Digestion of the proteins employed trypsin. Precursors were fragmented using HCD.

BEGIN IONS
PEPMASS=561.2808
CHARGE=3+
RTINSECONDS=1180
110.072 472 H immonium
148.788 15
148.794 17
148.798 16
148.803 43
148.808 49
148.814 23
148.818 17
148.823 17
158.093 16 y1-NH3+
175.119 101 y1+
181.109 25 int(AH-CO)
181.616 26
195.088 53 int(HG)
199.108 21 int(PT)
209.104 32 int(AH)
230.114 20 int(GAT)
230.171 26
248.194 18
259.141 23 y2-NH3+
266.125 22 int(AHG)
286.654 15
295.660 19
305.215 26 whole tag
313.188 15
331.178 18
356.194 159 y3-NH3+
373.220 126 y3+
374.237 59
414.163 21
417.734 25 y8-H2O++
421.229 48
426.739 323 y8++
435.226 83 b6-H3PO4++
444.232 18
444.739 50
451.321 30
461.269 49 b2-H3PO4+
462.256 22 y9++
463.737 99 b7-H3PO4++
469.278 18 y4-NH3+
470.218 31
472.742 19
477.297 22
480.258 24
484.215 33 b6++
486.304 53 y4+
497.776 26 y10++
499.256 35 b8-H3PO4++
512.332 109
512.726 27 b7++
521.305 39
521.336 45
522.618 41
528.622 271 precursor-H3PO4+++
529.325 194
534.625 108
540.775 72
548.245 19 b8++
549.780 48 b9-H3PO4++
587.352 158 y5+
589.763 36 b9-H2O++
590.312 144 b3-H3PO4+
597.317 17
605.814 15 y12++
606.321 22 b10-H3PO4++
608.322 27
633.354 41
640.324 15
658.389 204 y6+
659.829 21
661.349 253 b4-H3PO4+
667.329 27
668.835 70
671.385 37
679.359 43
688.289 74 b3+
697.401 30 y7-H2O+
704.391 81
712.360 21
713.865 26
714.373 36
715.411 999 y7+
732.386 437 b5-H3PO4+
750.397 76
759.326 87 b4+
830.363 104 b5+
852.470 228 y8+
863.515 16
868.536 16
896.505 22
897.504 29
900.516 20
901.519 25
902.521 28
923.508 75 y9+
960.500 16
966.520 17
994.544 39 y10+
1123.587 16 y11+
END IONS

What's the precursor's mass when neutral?
With 1.00728 as the proton mass, (m/z − 1.00728) × 3 = 1680.821 Da.

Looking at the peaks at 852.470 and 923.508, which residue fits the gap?
Here the gap is 71.038, a match for alanine (A) with its residue mass of 71.037.

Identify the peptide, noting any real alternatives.
(tmtpro)-S(ph)SEAAHGATLPTR - 95%

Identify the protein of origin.
Spectrin beta chain (Sptbn2, Q68FG2), residues 2199 to 2211.